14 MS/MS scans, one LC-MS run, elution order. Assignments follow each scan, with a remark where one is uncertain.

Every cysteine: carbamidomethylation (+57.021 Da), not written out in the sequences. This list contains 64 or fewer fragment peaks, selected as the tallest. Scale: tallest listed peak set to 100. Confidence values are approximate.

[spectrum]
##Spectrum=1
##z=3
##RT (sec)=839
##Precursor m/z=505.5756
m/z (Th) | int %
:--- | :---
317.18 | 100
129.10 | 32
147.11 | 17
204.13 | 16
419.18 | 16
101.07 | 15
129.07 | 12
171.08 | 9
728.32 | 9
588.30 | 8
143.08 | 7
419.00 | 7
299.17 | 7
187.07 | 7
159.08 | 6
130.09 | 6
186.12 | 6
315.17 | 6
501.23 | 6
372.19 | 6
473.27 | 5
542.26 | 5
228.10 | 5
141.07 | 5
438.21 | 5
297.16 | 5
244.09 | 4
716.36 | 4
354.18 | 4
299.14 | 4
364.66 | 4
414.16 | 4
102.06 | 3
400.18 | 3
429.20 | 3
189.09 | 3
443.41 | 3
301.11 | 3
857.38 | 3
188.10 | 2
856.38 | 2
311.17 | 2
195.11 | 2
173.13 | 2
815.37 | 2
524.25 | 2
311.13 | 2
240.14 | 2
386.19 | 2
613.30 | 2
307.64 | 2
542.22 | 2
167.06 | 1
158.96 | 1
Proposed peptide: GEKGEP[Oxidation]GGAGADGVP[Oxidation]GK
Posterior probability: 90%
Close rivals: none in contention
Formula: C61H99N19O26
Calculated monoisotopic mass: 1513.7009 Da
Bond coverage: 13 of 16
Taxon: Mus musculus
Ions assigned:
internal-GA-CO: 101.07
immonium E: 102.06
internal-GA: 129.07
y1-H2O: 129.10
y1-NH3: 130.09
internal-P[Oxidation]G-CO: 143.08
y1: 147.11
a2: 159.08
internal-P[Oxidation]G: 171.08
y2-H2O: 186.12
b2: 187.07
y2: 204.13
internal-P[Oxidation]GG: 228.10
internal-GAD: 244.09
b3-H2O: 297.16
internal-P[Oxidation]GGA: 299.14
y3-H2O: 299.17
internal-GADG: 301.11
b6^2+: 307.64
b3: 315.17
y3: 317.18
b4-H2O: 354.18
b8^2+: 364.66
b4: 372.19
b9^2+: 400.18
y5: 473.27
b5: 501.23
y6: 588.30
y8: 716.36
b8: 728.32
b10: 856.38
b10 13C: 857.38

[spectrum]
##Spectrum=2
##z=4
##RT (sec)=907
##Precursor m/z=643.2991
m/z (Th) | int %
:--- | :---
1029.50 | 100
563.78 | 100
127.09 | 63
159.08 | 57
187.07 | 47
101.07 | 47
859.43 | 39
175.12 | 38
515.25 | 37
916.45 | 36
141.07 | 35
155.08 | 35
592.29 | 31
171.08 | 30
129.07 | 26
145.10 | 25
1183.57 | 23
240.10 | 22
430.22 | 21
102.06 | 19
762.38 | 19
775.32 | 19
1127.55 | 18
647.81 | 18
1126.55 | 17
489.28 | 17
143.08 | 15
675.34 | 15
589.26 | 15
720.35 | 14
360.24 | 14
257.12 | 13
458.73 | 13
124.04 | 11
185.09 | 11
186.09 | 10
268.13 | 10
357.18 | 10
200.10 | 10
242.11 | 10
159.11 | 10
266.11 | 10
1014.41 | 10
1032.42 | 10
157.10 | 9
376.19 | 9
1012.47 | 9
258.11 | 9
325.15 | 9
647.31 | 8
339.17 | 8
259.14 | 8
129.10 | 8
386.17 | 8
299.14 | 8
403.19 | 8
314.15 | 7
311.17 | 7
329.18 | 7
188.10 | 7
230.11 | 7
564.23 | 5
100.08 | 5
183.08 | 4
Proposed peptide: unknown

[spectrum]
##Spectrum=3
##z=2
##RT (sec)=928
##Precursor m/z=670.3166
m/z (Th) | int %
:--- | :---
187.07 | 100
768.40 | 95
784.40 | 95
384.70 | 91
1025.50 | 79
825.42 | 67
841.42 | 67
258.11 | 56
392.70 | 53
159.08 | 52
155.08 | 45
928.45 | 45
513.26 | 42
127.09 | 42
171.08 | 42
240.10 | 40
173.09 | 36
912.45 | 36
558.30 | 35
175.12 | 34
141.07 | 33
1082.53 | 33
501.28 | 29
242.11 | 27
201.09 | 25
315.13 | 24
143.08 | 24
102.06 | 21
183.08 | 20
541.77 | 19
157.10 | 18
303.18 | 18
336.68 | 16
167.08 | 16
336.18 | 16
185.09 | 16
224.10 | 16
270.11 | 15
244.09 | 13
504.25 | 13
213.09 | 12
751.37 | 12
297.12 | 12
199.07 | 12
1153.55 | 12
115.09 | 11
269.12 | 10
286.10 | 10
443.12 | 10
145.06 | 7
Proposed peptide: GEAGP[Oxidation]SGPP[Oxidation]GPTGAR
Posterior probability: 50%
Close rivals: GEAGPSGP[Oxidation]P[Oxidation]GPTGAR (20%)
Ions assigned (first sequence):
immonium E: 102.06
internal-GP-CO: 127.09
internal-GP[Oxidation]-CO: 143.08
internal-SG: 145.06
internal-GP: 155.08
a2: 159.08
internal-GP[Oxidation]: 171.08
internal-EA-CO: 173.09
y1: 175.12
internal-EA-H2O: 183.08
b2: 187.07
internal-EA: 201.09
b3-H2O: 240.10
internal-AGP[Oxidation]: 242.11
b3: 258.11
b4-H2O: 297.12
y3: 303.18
b4: 315.13
y7^2+: 336.18
y8^2+: 384.70
y5: 501.28
y11-H2O^2+: 504.25
y11^2+: 513.26
y12^2+: 541.77
y6: 558.30
y8-NH3: 751.37
y8: 768.40
y9: 825.42
y10: 912.45
y11: 1025.50
y12: 1082.53
y13: 1153.55

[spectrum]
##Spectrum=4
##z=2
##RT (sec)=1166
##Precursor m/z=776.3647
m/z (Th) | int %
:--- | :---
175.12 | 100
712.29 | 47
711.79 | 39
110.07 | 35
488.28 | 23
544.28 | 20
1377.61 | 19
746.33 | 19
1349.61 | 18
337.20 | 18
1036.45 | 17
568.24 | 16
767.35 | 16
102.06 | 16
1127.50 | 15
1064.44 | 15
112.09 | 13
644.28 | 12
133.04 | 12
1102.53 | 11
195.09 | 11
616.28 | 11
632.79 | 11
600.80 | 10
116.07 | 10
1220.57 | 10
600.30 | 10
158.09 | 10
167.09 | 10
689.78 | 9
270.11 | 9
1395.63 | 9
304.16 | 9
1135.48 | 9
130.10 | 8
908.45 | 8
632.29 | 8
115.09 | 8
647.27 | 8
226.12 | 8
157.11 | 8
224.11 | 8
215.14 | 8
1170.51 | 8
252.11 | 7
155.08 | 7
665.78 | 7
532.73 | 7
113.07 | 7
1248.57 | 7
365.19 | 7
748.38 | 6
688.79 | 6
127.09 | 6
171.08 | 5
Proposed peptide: IGGHGAEYGAEALER, carrying a sodium ion in place of a proton (+21.982 Da) at an undetermined site
Posterior probability: 40%
Close rivals: none in contention
Ions assigned:
immonium E: 102.06
immonium H: 110.07
immonium R-NH3: 112.09
y1-H2O: 157.11
y1-NH3: 158.09
internal-GH-CO: 167.09
y1: 175.12
internal-GH: 195.09
internal-GGH: 252.11
y2: 304.16
a4: 337.20
b4: 365.19
y4: 488.28
b11^2+: 532.73
b12^2+: 568.24
y5-NH3: 600.30
a7: 616.28
b7: 644.28
parent-H2O^2+: 767.35
y8: 908.45
a11: 1036.45
b11: 1064.44
b12: 1135.48
y11-NH3: 1170.51
a13: 1220.57
b13: 1248.57
a14: 1349.61
b14: 1377.61

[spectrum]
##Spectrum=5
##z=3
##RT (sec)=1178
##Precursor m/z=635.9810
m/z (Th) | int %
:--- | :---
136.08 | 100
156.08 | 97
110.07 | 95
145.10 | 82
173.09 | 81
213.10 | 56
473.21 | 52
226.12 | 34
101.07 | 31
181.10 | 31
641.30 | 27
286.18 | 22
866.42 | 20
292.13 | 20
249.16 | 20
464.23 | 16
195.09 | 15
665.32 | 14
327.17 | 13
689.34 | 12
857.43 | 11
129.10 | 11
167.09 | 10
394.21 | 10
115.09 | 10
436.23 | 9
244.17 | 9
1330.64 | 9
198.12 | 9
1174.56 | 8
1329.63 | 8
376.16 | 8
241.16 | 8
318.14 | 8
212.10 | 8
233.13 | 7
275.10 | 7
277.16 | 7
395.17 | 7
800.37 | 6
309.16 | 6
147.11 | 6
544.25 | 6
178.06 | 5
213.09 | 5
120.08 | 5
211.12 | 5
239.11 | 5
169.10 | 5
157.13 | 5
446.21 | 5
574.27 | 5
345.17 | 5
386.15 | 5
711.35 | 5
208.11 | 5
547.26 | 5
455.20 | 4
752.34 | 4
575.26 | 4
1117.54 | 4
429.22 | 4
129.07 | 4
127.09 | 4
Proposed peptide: TAIYQPQTHPQPAPYGH
Posterior probability: 99%
Close rivals: none in contention
Formula: C87H124N24O25
Calculated monoisotopic mass: 1904.9169 Da
Bond coverage: 10 of 16
Taxon: Mus musculus
Ions assigned:
immonium Q: 101.07
immonium H: 110.07
immonium Y: 136.08
a2: 145.10
y1: 156.08
internal-PA: 169.10
b2: 173.09
y2-H2O: 195.09
internal-QP-CO: 198.12
internal-TH-CO: 211.12
y2: 213.10
internal-QP: 226.12
internal-TH: 239.11
internal-IY-CO: 249.16
internal-IY: 277.16
b3: 286.18
internal-YQ: 292.13
internal-PQT-H2O: 309.16
internal-PYG: 318.14
internal-PQT: 327.17
y3: 376.16
internal-PQPA: 394.21
internal-PAPY: 429.22
y4-H2O: 455.20
internal-PQTH: 464.23
y4: 473.21
y5: 544.25
y6: 641.30
y12^2+: 665.32
internal-PQTHPQ: 689.34
y7-NH3: 752.34
y8: 866.42
y12: 1329.63
y12 13C: 1330.64

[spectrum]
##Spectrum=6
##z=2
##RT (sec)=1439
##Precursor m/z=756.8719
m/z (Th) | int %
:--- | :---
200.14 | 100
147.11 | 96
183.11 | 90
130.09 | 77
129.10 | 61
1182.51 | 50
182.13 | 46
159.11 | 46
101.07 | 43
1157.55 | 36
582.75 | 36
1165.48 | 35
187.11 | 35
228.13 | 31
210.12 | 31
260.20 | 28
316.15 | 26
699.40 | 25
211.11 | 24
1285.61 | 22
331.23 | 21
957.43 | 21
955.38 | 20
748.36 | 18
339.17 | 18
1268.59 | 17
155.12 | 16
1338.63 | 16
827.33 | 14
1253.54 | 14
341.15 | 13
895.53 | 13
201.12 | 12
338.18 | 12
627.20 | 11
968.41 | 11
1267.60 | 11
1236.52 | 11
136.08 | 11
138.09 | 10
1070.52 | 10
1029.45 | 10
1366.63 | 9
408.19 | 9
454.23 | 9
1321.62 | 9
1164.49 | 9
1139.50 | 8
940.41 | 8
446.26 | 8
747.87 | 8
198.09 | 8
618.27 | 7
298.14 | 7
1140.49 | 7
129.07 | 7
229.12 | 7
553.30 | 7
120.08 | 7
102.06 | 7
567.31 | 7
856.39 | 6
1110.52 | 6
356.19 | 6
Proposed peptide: QVQSLTCEVDALK + a sodium ion in place of a proton (+21.982 Da) (site open)
Posterior probability: 90%
Close rivals: none in contention
Taxon: Mus musculus
Ions assigned:
a1: 101.07
immonium E: 102.06
y1-H2O: 129.10
y1-NH3: 130.09
y1: 147.11
internal-SL-H2O: 183.11
a2: 200.14
internal-SL: 201.12
b2-H2O: 210.12
b2-NH3: 211.11
b2: 228.13
internal-EV: 229.12
y2: 260.20
y3: 331.23
b3-H2O: 338.18
b3-NH3: 339.17
b3: 356.19
y5: 567.31
parent-H2O^2+: 747.87
parent-NH3^2+: 748.36
y7: 856.39
y8-NH3: 940.41
y8: 957.43
y9: 1070.52
y10: 1157.55
b10-H2O: 1164.49
b10-NH3: 1165.48
b10: 1182.51
b11-NH3: 1236.52
b11: 1253.54
y11-H2O: 1267.60
y11-NH3: 1268.59
y11: 1285.61
a12: 1338.63
b12: 1366.63

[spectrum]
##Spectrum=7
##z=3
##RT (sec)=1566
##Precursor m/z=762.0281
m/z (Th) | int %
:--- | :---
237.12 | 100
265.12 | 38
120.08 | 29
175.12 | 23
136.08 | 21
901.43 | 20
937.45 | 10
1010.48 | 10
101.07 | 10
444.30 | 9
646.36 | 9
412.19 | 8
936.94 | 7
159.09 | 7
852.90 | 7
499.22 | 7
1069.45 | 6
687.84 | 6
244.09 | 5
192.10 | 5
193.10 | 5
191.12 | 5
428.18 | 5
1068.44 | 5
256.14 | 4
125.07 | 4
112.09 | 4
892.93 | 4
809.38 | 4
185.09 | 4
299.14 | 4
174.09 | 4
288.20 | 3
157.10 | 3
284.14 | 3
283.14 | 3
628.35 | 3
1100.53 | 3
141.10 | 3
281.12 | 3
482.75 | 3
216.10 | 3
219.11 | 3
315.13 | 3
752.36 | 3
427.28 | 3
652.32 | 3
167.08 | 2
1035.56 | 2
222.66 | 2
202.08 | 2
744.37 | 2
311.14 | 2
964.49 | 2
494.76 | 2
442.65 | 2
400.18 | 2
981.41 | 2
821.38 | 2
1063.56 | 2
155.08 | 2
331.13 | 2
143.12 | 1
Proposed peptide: TYFAPSNEAWENLDSDIRR
Posterior probability: 99%
Close rivals: none in contention
Formula: C100H146N28O34
Calculated monoisotopic mass: 2283.0556 Da
Bond coverage: 12 of 18
Taxon: Mus musculus
Ions assigned:
immonium R-NH3: 112.09
immonium F: 120.08
immonium Y: 136.08
internal-PS-CO: 157.10
immonium W: 159.09
internal-PS-H2O: 167.08
y1: 175.12
internal-PS: 185.09
internal-FA-CO: 191.12
internal-SN: 202.08
internal-NE-CO: 216.10
internal-FA: 219.11
y3^2+: 222.66
a2: 237.12
internal-NE: 244.09
b2: 265.12
internal-PSN-H2O: 281.12
internal-YF-CO: 283.14
internal-PSN: 299.14
internal-YF: 311.14
internal-NEA: 315.13
internal-SNE: 331.13
b3: 412.19
y3-NH3: 427.28
internal-PSNE: 428.18
y3: 444.30
y8^2+: 494.76
internal-PSNEA: 499.22
y5-H2O: 628.35
y5: 646.36
y10^2+: 652.32
y11^2+: 687.84
y6-NH3: 744.37
y12^2+: 752.36
y13^2+: 809.38
y14^2+: 852.90
y15^2+: 901.43
y16^2+: 936.94
y16^2+ 13C: 937.45
y17^2+: 1010.48
y9-NH3: 1100.53

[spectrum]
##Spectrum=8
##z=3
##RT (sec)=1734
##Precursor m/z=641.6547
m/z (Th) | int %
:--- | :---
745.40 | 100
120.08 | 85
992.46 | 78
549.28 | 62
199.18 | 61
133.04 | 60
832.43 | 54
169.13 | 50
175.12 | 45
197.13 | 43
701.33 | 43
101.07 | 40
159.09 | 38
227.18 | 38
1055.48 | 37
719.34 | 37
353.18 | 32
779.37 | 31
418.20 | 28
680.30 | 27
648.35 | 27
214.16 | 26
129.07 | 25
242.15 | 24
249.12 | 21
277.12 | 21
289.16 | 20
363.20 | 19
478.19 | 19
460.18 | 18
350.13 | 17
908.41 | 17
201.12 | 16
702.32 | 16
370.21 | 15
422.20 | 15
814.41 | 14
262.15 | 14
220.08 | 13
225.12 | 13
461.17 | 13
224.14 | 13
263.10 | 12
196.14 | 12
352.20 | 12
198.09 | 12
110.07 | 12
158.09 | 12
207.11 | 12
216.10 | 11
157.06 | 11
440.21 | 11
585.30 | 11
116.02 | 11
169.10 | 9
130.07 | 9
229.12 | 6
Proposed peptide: QIQSFDIVCSPVWTSR
Posterior probability: 99%
Close rivals: none in contention
Formula: C85H131N23O26S
Calculated monoisotopic mass: 1921.9356 Da
Bond coverage: 10 of 15
Taxon: Mus musculus
Ions assigned:
a1: 101.07
immonium F: 120.08
immonium C(cam): 133.04
y1-NH3: 158.09
immonium W: 159.09
internal-PV-CO: 169.13
y1: 175.12
internal-PV: 197.13
internal-QS-H2O: 198.09
internal-DI-CO: 201.12
a2: 214.16
internal-QS: 216.10
b2-H2O: 224.14
b2-NH3: 225.12
internal-DI: 229.12
b2: 242.15
y2: 262.15
internal-FD: 263.10
internal-SFD: 350.13
b3-H2O: 352.20
b3-NH3: 353.18
y3: 363.20
b3: 370.21
b4-NH3: 440.21
internal-QSFD: 478.19
y4: 549.28
y5: 648.35
b6-H2O: 701.33
b6: 719.34
y6: 745.40
b7-H2O: 814.41
y8: 992.46

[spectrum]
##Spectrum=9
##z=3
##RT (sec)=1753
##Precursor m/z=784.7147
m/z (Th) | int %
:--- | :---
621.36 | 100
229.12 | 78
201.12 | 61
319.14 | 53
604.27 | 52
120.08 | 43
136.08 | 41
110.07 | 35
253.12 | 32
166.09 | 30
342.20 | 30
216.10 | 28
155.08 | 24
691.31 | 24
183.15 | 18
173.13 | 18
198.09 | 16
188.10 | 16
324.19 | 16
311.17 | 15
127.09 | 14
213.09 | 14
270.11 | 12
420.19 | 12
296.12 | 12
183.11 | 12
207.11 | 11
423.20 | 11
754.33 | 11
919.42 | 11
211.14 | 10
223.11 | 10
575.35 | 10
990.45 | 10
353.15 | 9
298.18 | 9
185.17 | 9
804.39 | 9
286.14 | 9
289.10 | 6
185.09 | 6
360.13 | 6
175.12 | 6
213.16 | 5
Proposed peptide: EVIVGPDTTSYSLADLSPSTHY
Posterior probability: 90%
Close rivals: none in contention
Formula: C104H158N24O38
Calculated monoisotopic mass: 2351.1169 Da
Bond coverage: 9 of 21
Taxon: Mus musculus
Ions assigned:
immonium H: 110.07
internal-GP-CO: 127.09
immonium Y: 136.08
internal-GP: 155.08
internal-SP: 185.09
internal-VI-CO: 185.17
a2: 201.12
internal-PD: 213.09
internal-VI: 213.16
b2: 229.12
internal-GPD: 270.11
internal-PST: 286.14
internal-LSP: 298.18
y2: 319.14
b3-H2O: 324.19
b3: 342.20
y3: 420.19
internal-PSTH: 423.20
y5: 604.27
y6: 691.31
y7: 804.39
y8: 919.42
y9: 990.45

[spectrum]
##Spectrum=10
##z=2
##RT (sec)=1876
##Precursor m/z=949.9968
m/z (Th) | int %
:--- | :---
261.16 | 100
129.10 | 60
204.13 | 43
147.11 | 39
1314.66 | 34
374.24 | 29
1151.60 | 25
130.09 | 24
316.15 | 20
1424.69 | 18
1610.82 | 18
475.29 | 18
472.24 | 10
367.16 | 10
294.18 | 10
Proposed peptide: VGLSDLYNGQILETIGGK plus a sodium ion in place of a proton (+21.982 Da), site not determined
Posterior probability: 40%
Close rivals: none in contention
Ions assigned:
a2: 129.10
y1-NH3: 130.09
y1: 147.11
y2: 204.13
y3: 261.16
internal-LSD: 316.15
y4: 374.24
b5: 472.24
y5: 475.29
y11: 1151.60
y12: 1314.66
b13: 1424.69

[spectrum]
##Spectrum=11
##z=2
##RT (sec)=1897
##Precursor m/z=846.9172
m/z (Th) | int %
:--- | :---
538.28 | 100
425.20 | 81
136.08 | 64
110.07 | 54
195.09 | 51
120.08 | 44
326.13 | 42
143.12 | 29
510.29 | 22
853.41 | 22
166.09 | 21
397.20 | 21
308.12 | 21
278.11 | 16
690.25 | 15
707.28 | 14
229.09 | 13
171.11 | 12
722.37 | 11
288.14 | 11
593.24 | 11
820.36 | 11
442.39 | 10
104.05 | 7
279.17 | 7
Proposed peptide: HGMVIPSMYNNLGLF
Posterior probability: 99%
Close rivals: none in contention
Formula: C77H117N19O20S2
Calculated monoisotopic mass: 1691.8164 Da
Bond coverage: 8 of 14
Taxon: Mus musculus
Ions assigned:
immonium M: 104.05
immonium H: 110.07
immonium F: 120.08
immonium Y: 136.08
internal-LG-CO: 143.12
y1: 166.09
internal-LG: 171.11
b2: 195.09
internal-NN: 229.09
internal-YN: 278.11
y2: 279.17
internal-GMV: 288.14
b3-H2O: 308.12
b3: 326.13
a4: 397.20
b4: 425.20
a5: 510.29
b5: 538.28
internal-PSMYN: 593.24
internal-PSMYNN: 707.28
b7: 722.37
b8: 853.41

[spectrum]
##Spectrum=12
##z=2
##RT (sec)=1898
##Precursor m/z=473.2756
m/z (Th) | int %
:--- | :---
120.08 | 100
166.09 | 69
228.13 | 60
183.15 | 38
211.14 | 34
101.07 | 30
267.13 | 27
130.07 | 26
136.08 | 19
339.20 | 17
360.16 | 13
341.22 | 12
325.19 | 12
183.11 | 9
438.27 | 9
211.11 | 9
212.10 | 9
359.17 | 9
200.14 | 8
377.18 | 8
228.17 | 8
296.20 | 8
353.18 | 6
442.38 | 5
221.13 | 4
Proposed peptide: INLPIQTF
Posterior probability: 99%
Close rivals: none in contention
Formula: C45H72N10O12
Calculated monoisotopic mass: 944.5331 Da
Bond coverage: 5 of 7
Taxon: Mus musculus
Ions assigned:
immonium Q: 101.07
immonium F: 120.08
y1: 166.09
internal-LP-CO: 183.15
a2: 200.14
b2-NH3: 211.11
internal-LP: 211.14
b2: 228.13
y2: 267.13
internal-NLP: 325.19
internal-PIQ: 339.20
b3: 341.22
y3-H2O: 377.18
b4: 438.27

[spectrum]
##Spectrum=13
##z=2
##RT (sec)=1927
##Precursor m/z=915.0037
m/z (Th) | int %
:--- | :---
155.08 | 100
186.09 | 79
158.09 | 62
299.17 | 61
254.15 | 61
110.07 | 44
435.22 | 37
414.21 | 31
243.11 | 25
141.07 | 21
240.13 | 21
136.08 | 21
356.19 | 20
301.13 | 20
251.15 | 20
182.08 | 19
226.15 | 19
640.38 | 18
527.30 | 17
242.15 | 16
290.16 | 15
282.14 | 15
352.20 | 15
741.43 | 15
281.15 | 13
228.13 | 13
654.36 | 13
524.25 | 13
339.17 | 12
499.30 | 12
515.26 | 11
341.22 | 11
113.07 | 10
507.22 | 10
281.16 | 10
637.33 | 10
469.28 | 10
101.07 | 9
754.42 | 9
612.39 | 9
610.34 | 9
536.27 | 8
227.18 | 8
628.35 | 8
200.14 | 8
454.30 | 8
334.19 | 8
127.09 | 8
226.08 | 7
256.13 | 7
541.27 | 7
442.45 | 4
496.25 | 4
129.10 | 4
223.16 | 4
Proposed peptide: NALQNIILYHLTPGVY
Posterior probability: 99%
Close rivals: none in contention
Formula: C86H133N21O23
Calculated monoisotopic mass: 1827.9883 Da
Bond coverage: 8 of 15
Taxon: Mus musculus
Ions assigned:
immonium Q: 101.07
immonium H: 110.07
immonium Y: 136.08
a2: 158.09
y1: 182.08
b2: 186.09
internal-PGV: 254.15
internal-TPG: 256.13
y2: 281.15
b3-H2O: 281.16
b3-NH3: 282.14
b3: 299.17
internal-HLT-H2O: 334.19
internal-NII: 341.22
internal-HLT: 352.20
internal-LQN: 356.19
internal-LYH: 414.21
y4: 435.22
internal-NIIL: 454.30
internal-LQNI: 469.28
internal-YHLT: 515.26
b5-NH3: 524.25
internal-ILYH: 527.30
y5: 536.27
b5: 541.27
b6-NH3: 637.33
b6: 654.36

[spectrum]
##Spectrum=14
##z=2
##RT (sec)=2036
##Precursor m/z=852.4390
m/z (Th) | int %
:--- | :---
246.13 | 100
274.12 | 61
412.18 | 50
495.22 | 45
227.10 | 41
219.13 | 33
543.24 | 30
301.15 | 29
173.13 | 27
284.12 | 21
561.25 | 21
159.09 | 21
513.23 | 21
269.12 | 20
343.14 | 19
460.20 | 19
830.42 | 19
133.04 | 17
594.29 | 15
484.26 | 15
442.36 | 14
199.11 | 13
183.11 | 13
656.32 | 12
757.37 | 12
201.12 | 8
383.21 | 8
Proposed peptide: CIWTITVPEGQTVSL
Posterior probability: 90%
Close rivals: none in contention
Formula: C76H122N18O24S
Calculated monoisotopic mass: 1702.8600 Da
Bond coverage: 5 of 14
Taxon: Mus musculus
Ions assigned:
a1: 133.04
immonium W: 159.09
internal-PE-CO: 199.11
y2-H2O: 201.12
y2: 219.13
internal-PE: 227.10
a2: 246.13
b2: 274.12
internal-PEG: 284.12
internal-PEGQ: 412.18
b3: 460.20
internal-PEGQT: 513.23
b4-H2O: 543.24
b4: 561.25
b5-H2O: 656.32
b6-H2O: 757.37
y8: 830.42

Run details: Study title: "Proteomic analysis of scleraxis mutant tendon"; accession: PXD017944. Biological source: Mus musculus. Recorded for this sample: material: plantaris tendon; genotype: wild type; treatment: mechanical overload; time: 14 days overload; extract: 4 M guanidine-HCl soluble fraction. Protein cleavage by trypsin. Run on Q Exactive.